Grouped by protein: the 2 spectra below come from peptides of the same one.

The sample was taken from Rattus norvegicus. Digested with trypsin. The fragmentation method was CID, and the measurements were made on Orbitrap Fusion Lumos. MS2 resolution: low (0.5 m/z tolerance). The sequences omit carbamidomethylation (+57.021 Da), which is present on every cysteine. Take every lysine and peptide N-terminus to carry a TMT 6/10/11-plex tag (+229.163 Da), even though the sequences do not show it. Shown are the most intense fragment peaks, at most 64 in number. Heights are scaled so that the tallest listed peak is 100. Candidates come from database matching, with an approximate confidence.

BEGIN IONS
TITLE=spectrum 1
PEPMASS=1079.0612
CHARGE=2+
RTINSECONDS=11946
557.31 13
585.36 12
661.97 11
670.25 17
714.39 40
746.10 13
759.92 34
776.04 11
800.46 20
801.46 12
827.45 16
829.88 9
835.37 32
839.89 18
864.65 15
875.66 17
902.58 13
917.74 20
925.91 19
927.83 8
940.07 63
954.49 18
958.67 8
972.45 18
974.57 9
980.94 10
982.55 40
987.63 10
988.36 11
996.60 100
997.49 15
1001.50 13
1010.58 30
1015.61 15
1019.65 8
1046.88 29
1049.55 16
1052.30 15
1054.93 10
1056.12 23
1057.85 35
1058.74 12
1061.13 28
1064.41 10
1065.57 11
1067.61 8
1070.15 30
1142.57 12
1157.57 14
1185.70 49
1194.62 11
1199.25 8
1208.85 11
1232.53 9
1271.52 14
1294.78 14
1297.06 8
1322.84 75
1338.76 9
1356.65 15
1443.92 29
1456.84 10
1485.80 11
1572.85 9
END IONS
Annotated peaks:
b4	714.39
b12^2	759.92
b5	801.46
y7	835.37
b14^2	875.66
b6	902.58
b15^2	940.07
y8-H2O	954.49
y8	972.45
a7 or b16-H2O^2	987.63
b16^2	996.60
b7	1015.61
prec-H2O^2	1070.15
y10	1142.57
b9	1185.70
a10	1294.78
b10	1322.84
y12	1356.65
Call: QQLDSTIGIHPVCAEIF (0.99)

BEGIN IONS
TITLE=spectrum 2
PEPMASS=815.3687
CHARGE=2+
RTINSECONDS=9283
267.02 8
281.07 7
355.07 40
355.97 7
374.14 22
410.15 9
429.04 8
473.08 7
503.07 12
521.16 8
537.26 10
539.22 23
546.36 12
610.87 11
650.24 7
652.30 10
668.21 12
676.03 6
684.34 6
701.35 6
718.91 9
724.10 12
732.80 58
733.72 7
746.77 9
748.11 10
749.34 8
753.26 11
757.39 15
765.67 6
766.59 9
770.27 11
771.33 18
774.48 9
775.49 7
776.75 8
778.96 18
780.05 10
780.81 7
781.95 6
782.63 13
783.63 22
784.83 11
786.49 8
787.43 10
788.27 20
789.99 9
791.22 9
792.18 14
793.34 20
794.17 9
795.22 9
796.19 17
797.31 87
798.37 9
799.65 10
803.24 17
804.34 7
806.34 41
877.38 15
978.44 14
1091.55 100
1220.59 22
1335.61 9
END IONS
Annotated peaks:
y3	410.15
y4-H2O	521.16
y4	539.22
y5	652.30
y6	753.26
prec-H2O^2	806.34
b6	877.38
b7	978.44
b8	1091.55
b9	1220.59
b10	1335.61
Call: STNSEETIEDEF (0.99)

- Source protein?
  Thioredoxin reductase 1, cytoplasmic (Txnrd1, O89049).

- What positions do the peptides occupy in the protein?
  STNSEETIEDEF (273-284), QQLDSTIGIHPVCAEIF (463-479).

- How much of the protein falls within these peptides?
  They account for 29 of the protein's 499 residues (6%).